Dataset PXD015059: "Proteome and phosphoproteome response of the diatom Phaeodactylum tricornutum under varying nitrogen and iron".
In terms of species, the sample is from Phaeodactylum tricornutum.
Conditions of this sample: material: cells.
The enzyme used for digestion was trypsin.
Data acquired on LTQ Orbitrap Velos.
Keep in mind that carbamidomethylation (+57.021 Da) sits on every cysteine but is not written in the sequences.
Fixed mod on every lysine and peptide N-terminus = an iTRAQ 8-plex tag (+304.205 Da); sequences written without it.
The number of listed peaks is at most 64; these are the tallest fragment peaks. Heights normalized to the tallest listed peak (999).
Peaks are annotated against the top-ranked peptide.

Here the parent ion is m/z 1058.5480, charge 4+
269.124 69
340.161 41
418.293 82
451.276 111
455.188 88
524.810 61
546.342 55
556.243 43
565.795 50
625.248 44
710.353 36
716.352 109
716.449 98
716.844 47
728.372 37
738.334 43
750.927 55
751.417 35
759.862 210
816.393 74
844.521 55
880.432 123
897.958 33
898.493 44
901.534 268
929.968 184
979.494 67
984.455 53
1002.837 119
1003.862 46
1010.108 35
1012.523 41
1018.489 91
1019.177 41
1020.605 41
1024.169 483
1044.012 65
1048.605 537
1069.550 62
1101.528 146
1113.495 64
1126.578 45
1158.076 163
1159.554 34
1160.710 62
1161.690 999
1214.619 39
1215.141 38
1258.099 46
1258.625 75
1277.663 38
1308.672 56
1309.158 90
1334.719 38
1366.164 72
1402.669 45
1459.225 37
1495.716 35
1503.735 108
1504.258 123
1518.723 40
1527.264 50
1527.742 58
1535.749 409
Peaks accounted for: 565.795 = y7++; 716.352 = y10++; 1518.723 = y11; 759.862 = y11++; 816.393 = y12++; 880.432 = y13++; 929.968 = y14++; 979.494 = y15++; 1044.012 = y16++; 1101.528 = y17++; 1158.076 = y18++; 1214.619 = y19++; 1308.672 = y21++; 1366.164 = y22++; 1535.749 = y26++; 1024.169 = y26+++; 418.293 = b1; 716.449 = b4; 844.521 = b6; 901.534 = b7; 1048.605 = b8; 1161.690 = b9; 1527.264 = y26-NH3++; 1020.605 = a8; 269.124 = int PGN; 340.161 = int PGNA; 455.188 = int PGNAD
Matches:
1. IQGIGAGFIPGNADTSLLDEVVQISGEDSM[Oxidation]AM[Oxidation]ARK (confident)
Modified residues: oxidation on M30 and oxidation on M32
Chemical formula: C167[13C]14H300N48[15N]2O61S2
Monoisotopic mass: 4230.1762 Da
Mass error: -3.1 ppm
Intensity explained: 69%
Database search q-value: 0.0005
Organism: Phaeodactylum tricornutum